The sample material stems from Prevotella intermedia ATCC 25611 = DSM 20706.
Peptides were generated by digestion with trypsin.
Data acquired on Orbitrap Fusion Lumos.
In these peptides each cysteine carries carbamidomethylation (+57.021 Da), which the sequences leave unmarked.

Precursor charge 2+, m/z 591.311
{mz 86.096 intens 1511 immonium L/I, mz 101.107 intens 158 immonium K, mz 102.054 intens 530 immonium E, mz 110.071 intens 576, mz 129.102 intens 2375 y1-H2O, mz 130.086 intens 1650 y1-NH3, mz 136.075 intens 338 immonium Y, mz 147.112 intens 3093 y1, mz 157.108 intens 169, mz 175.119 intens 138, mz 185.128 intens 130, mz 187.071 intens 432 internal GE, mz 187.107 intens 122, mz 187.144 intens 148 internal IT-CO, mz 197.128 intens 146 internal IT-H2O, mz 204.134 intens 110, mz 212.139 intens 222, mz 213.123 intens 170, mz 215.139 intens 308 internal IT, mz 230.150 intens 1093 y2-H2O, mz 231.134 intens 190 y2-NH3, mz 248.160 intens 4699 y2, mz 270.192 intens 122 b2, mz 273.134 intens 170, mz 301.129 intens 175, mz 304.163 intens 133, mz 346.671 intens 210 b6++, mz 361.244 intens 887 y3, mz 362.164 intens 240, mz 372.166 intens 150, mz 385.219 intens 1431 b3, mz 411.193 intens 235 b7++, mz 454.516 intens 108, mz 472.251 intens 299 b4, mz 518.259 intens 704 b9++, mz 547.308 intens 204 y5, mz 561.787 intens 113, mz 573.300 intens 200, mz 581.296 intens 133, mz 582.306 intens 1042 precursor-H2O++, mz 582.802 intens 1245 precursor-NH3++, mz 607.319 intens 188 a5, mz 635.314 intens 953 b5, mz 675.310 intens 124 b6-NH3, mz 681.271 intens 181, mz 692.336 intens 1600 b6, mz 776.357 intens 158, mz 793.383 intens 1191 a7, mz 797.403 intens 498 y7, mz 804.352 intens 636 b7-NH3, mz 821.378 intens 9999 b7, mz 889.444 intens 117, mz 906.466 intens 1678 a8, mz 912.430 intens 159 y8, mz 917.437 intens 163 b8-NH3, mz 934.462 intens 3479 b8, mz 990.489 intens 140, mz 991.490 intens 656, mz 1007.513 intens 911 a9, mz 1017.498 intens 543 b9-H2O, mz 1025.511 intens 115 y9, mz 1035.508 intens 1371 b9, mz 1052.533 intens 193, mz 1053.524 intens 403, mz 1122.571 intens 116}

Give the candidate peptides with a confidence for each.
{"RIDSYGEITK": "firm"}

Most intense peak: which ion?
The peak at m/z 821.378 is assigned to b7, which represents the first 7 residues (RIDSYGE), charge 1+.

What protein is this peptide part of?
Acyltransferase (CTI18_07255, A0A2G8IC95), residues 281 to 290 (other genes whose proteins hold it: 13).